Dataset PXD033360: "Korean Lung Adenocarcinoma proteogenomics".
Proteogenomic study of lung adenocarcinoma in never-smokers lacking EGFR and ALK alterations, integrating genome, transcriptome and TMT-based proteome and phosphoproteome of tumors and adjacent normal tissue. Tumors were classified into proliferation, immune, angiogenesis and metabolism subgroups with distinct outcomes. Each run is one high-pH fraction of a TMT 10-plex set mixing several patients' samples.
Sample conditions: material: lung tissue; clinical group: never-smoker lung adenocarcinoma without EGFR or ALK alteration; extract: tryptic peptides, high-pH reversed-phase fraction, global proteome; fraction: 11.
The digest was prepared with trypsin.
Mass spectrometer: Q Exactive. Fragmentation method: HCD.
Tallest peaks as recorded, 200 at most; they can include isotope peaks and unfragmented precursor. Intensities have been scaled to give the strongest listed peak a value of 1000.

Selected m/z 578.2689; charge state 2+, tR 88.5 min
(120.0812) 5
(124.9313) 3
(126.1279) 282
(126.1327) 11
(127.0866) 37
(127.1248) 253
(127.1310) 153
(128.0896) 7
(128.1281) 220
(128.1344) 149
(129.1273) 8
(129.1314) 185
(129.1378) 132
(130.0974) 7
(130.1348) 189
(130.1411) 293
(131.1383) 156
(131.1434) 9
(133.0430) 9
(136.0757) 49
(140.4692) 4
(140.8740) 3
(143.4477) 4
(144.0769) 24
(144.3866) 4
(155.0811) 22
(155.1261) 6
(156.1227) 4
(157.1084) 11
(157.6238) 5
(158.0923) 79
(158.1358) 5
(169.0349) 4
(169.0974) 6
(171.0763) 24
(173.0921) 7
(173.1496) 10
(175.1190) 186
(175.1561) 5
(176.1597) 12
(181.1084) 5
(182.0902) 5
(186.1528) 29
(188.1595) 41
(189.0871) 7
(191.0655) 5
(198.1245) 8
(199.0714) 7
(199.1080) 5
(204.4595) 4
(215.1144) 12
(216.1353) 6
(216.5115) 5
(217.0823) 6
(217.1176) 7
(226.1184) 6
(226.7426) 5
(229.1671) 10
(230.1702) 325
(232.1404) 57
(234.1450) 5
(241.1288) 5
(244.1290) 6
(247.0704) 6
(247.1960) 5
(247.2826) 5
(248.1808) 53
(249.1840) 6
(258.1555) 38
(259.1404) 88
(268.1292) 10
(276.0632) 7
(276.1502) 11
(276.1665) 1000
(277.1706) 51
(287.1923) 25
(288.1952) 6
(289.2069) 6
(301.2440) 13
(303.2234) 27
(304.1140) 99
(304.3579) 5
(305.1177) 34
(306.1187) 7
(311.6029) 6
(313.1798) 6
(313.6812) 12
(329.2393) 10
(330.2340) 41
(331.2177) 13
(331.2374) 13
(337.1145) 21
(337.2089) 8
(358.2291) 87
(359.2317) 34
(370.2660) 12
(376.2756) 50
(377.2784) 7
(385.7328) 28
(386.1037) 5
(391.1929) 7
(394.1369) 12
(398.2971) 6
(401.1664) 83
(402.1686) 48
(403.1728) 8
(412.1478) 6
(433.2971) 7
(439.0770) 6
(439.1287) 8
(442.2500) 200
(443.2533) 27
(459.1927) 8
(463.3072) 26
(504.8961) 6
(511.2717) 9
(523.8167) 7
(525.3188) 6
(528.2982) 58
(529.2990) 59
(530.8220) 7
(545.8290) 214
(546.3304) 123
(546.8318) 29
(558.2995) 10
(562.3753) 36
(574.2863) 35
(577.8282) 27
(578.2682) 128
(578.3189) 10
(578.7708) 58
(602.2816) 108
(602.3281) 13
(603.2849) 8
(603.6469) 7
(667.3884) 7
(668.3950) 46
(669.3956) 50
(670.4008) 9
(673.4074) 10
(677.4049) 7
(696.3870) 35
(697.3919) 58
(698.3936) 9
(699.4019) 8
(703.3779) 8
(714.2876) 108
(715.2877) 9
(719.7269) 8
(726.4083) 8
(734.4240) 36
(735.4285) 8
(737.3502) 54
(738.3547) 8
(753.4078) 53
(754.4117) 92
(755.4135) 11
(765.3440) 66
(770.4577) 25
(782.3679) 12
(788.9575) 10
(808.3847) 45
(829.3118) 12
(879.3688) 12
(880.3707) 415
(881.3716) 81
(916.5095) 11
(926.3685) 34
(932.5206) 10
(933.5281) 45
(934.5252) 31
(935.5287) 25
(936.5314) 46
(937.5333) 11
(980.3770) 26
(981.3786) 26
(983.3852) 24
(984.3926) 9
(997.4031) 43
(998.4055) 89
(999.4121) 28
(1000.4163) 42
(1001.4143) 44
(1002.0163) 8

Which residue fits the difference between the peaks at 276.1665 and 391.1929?
The two peaks differ by 115.0264; this matches aspartate (D), residue mass 115.0269.

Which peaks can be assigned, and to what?
m/z 126.1279: tag reporter
m/z 126.1327: tag reporter
m/z 127.1248: tag reporter
m/z 127.1310: tag reporter
m/z 128.1281: tag reporter
m/z 128.1344: tag reporter
m/z 129.1273: tag reporter
m/z 129.1314: tag reporter
m/z 129.1378: tag reporter
m/z 130.1348: tag reporter
m/z 130.1411: tag reporter
m/z 131.1383: tag reporter
m/z 131.1434: tag reporter
m/z 133.0430: immonium C(cam)
m/z 136.0757: immonium Y
m/z 157.1084: y1-H2O
m/z 158.0923: y1-NH3
m/z 175.1190: y1
m/z 189.0871: DT-CO internal
m/z 199.0714: DT-H2O internal
m/z 217.0823: DT internal
m/z 230.1702: cleaved tag
m/z 258.1555: y2-H2O
m/z 259.1404: y2-NH3
m/z 276.0632: DC[Carbamidomethyl] internal
m/z 276.1665: y2
m/z 277.1706: y2 13C
m/z 391.1929: y3
m/z 439.1287: DC[Carbamidomethyl]Y internal
m/z 442.2500: b2
m/z 443.2533: b2 13C
m/z 574.2863: a3
m/z 578.2682: precursor++
m/z 578.7708: precursor++ 13C
m/z 602.2816: b3
m/z 603.2849: b3 13C
m/z 714.2876: y5
m/z 715.2877: y5 13C
m/z 737.3502: a4
m/z 738.3547: a4 13C
m/z 765.3440: b4
m/z 829.3118: y6
m/z 880.3707: b5
m/z 881.3716: b5 13C

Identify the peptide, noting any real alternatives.
[TMT6plex]-PDC[Carbamidomethyl]YDTR - 99%